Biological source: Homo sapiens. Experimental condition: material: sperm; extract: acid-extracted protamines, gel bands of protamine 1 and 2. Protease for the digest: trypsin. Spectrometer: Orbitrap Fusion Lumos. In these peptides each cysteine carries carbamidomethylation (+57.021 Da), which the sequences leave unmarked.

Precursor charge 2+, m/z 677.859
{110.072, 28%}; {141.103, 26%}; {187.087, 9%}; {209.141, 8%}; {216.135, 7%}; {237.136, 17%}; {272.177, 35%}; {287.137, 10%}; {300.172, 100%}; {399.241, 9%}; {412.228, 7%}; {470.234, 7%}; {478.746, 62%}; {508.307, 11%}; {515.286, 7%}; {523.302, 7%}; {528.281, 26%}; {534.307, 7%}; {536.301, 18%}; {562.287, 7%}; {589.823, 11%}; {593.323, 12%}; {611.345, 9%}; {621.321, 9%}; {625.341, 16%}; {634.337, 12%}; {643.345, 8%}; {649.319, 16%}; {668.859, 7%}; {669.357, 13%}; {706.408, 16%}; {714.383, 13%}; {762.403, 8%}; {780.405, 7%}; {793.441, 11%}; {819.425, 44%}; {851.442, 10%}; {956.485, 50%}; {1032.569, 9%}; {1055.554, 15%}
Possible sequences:
1) LWVHGLSKEQAS	0.99
Modified residues: none | Elemental formula: C61H95N17O18 | Monoisotopic mass: 1353.7041 Da | Matched intensity: 81% | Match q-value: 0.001 | Species: Homo sapiens | Order taken from the database: K8-Q10
What each peak is: H immonium 110.072 | int VH-CO 209.141 | int SK 216.135 | int VH 237.136 | a2 272.177 | y3-H2O 287.137 | b2 300.172 | b3 399.241 | y9-NH3++ 470.234 | y9++ 478.746 | a4 508.307 | y10++ 528.281 | b4 536.301 | y5 562.287 | b10++ 589.823 | b5 593.323 | y11++ 621.321 | b11++ 625.341 | y6 649.319 | precursor-H2O++ 668.859 | b6 706.408 | y7 762.403 | b7 793.441 | y8 819.425 | y9 956.485 | b9-H2O 1032.569 | y10 1055.554